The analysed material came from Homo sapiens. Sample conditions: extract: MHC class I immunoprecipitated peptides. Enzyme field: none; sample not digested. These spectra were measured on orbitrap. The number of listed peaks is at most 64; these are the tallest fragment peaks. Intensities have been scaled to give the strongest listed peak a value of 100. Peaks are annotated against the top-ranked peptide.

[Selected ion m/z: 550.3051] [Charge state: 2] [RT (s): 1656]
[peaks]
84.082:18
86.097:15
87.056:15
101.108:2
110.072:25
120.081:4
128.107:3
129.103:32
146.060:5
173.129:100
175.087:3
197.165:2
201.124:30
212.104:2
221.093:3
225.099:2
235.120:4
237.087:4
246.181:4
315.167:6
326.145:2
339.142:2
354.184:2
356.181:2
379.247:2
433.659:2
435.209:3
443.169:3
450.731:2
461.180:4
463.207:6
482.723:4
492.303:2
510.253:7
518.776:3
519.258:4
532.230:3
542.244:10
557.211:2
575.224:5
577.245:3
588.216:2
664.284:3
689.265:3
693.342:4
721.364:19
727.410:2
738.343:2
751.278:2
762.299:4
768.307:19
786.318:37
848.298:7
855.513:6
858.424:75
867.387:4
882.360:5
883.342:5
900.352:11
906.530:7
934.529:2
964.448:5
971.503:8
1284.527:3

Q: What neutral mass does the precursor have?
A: From (m/z − 1.00728) × 2 we get 1098.596 Da.

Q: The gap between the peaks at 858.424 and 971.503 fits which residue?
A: Spacing 113.079 -> leucine or isoleucine (L/I), residue mass 113.084.

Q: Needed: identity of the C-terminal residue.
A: The residue is phenylalanine (F).

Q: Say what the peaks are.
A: y6 = 721.364; y7 +H = 858.424; y8 +I = 971.503; b3 +KIH = 379.247; b8 = 934.529; a1 = 101.108; a8 = 906.530; imm K-NH3 = 84.082; imm L/I = 86.097; imm N = 87.056; imm H = 110.072; imm F = 120.081

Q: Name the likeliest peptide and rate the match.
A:
1) KIHGERNVF (prob. 0.98)